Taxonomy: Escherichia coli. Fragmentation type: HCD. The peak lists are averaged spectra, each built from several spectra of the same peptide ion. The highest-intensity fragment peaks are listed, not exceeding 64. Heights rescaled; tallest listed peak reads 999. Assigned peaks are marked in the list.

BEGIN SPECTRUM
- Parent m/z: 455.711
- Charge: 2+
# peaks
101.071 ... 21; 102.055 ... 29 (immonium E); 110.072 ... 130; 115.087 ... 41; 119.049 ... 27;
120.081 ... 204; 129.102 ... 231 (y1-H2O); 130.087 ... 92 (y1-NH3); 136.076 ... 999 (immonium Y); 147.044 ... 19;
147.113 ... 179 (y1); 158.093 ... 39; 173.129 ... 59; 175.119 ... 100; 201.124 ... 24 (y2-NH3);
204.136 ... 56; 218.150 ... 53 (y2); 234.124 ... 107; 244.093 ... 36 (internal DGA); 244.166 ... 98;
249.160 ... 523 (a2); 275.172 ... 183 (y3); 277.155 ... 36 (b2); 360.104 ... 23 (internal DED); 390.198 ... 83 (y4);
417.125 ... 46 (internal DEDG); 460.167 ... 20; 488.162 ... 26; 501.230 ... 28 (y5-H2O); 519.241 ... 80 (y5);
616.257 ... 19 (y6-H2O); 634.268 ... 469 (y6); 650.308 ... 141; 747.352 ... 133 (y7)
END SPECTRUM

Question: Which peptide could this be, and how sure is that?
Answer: YIDEDGAK
Confidence: 99%

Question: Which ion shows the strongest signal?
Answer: The m/z 136.076 peak is immonium Y, meaning the immonium ion of tyrosine.